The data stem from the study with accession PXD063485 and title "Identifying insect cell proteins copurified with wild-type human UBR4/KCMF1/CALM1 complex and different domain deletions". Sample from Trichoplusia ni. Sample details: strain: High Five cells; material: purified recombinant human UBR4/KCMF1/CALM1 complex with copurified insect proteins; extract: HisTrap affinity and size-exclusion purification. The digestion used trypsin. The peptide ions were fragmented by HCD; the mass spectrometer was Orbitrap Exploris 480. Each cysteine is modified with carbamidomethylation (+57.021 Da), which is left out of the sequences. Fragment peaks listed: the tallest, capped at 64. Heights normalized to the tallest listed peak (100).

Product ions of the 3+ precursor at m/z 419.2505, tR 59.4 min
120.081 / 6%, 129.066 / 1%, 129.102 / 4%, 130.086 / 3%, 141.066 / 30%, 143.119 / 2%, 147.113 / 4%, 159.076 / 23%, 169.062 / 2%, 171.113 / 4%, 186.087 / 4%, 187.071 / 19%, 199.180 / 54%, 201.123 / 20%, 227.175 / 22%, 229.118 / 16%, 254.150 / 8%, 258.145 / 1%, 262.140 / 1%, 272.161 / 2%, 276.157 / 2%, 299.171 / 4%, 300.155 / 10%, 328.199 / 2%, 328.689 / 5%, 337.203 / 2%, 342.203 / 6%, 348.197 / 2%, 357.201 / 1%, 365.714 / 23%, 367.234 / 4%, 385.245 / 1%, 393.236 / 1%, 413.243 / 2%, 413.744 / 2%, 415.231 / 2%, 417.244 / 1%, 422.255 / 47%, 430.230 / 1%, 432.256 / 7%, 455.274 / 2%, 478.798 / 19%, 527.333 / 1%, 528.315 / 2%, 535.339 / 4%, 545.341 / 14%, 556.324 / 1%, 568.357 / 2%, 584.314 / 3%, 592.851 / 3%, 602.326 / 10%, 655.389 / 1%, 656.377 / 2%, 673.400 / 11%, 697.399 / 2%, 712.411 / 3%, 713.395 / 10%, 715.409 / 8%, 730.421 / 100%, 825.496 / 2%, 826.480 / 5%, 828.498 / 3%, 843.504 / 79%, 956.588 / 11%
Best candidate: ADIILGQIREK (confidence 99%)
PTMs: none
Elemental formula: C55H98N16O17
Calculated mass: 1254.7296 Da
Precursor error: +0.1 ppm
Matched intensity: 87%
Backbone bonds with an ion: 10 of 10
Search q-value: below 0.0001
Organism: Trichoplusia ni
Measured neutral mass: 1254.730 Da
Ion assignments: y1+ (147.113), y2+ (276.157), y3+ (432.256), y4+ (545.341), y5+ (673.400), y5++ (337.203), y6+ (730.421), y6++ (365.714), y7+ (843.504), y7++ (422.255), y8+ (956.588), y8++ (478.798), y9++ (535.339), y10++ (592.851), b2+ (187.071), b3+ (300.155), b4+ (413.243), y1-H2O+ (129.102), y1-NH3+ (130.086), y2-H2O+ (258.145), y3-NH3+ (415.231), y4-H2O+ (527.333), y4-NH3+ (528.315), y5-H2O+ (655.389), y5-NH3+ (656.377), y5-H2O++ (328.199), y5-NH3++ (328.689), y6-H2O+ (712.411), y6-NH3+ (713.395), y6-NH3++ (357.201), y7-H2O+ (825.496), y7-NH3+ (826.480), y7-NH3++ (413.744), b2-H2O+ (169.062), a2+ (159.076), a3+ (272.161), a4+ (385.245), int. LG-CO (143.119), int. LG (171.113), int. GQ (186.087), int. II-CO (199.180), int. DI-CO (201.123), int. II (227.175), int. DI (229.118), int. LGQ (299.171), int. DII (342.203), int. GQIR (455.274)